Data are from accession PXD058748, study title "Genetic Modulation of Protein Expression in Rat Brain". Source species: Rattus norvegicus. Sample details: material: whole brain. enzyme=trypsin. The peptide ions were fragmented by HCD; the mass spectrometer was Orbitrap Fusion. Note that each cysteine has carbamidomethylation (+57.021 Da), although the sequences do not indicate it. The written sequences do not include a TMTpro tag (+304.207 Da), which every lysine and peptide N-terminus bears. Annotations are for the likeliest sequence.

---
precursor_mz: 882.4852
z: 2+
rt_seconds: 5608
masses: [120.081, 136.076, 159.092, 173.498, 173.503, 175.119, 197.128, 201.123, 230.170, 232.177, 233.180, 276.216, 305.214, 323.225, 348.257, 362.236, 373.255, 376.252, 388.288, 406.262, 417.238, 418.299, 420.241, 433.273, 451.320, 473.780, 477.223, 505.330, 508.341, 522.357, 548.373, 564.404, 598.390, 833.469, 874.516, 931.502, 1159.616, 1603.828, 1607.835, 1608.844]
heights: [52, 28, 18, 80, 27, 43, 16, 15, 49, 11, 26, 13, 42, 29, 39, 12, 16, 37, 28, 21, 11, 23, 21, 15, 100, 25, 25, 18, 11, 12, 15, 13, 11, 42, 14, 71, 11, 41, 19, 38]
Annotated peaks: 175.119 [y1 +R], 477.223 [y4 +NMG], 931.502 [y8], 1159.616 [y10 +LD], 376.252 [b1 +A], 433.273 [b2 +G], 833.469 [b6], 348.257 [a1], 305.214 [whole tag]
Top hit: AGATLDILVENMGR
Match confidence: 0.90
PTMs: only the fixed ones
Theoretical neutral mass: 1762.9572 Da
Mass error: -0.8 ppm
Share of listed intensity explained: 29%
Bond coverage: 6 of 13
Protein: Beta-galactosidase (Glb1, A6I3N5)
Protein positions: 471-484
Protein's organism: Rattus norvegicus
Residues whose order the peaks leave open: A3-T4, L5-D6, I7-E10, N11-G13